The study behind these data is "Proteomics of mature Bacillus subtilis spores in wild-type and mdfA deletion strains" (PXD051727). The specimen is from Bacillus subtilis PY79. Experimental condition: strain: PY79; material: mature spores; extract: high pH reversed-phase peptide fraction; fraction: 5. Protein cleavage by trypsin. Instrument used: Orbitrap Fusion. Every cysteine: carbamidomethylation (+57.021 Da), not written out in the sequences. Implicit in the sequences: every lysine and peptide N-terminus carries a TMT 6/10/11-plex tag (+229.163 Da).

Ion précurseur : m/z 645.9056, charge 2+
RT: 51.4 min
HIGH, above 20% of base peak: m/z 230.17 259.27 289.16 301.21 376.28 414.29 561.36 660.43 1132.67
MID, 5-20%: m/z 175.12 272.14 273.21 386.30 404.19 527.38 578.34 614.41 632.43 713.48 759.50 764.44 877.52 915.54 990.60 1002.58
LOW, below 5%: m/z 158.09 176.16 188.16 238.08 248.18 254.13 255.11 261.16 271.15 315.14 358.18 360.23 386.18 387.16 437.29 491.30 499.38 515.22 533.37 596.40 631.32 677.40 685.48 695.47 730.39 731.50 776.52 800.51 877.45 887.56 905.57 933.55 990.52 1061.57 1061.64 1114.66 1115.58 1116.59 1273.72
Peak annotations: {"230.17": "cleaved tag", "273.21": "a1", "301.21": "b1", "376.28": "y1", "386.30": "a2", "414.29": "b2", "491.30": "y2", "499.38": "a3", "527.38": "b3", "578.34": "y3", "596.40": "b4-H2O", "614.41": "b4", "677.40": "y4", "685.48": "a5", "695.47": "b5-H2O", "713.48": "b5", "764.44": "y5", "800.51": "b6", "877.52": "y6", "915.54": "b7", "990.60": "y7"}
ID: ALISVSDK (firm, 99%)
PTMs: only the fixed ones | Chemical formula: C52[13C]8H105N11[15N]2O17 | Mass error: +0.5 ppm | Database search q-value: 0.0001 | Source protein: Bifunctional purine biosynthesis protein PurH (purH, P12048) | Location: 6-13 | Protein's organism: Bacillus subtilis | Measured neutral mass: 1289.797 Da | Order taken from the database: none